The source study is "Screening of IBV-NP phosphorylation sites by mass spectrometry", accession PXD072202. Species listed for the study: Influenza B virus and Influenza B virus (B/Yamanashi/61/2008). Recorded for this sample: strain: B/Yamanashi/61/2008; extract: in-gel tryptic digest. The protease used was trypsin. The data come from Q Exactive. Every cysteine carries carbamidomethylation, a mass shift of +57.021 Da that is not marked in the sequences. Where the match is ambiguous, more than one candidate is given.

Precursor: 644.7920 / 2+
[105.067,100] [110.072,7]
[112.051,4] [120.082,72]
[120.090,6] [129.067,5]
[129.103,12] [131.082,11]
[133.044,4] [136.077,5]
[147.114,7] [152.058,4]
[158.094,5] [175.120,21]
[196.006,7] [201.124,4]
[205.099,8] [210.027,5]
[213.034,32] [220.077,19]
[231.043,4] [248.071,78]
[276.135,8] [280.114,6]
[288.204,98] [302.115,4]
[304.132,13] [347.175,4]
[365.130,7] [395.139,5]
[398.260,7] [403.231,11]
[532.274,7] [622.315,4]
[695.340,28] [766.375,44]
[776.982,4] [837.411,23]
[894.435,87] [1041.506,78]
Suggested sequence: SCFGAAYEDLR [near certain, 99%]
Elemental formula: C55H81N15O19S | Calculated monoisotopic mass: 1287.5554 Da | Mass error: +10.9 ppm | Share of listed intensity explained: 72% | Bonds covered: 9 of 10 | Source protein: Nucleoprotein (NP, A0A6G9JWQ2) | Peptide ends: one end was not made by the enzyme | Order not fixed by the main ion series: S1-C2
Peak assignments: y2+ at 288.204; y8+ at 894.435; b2+ at 248.071; y9+ at 1041.506; imm(F) at 120.082; y6+ at 766.375; y5+ at 695.340; y7+ at 837.411; y1+ at 175.120; a2+ at 220.077; y3+ at 403.231; int. FGA at 276.135; int. FG at 205.099; y4+ at 532.274; int. CFG at 365.130; b3+ at 395.139; y1-NH3+ at 158.094; int. GA at 129.067; imm(Y) at 136.077; int. FGAA at 347.175; imm(C(cam)) at 133.044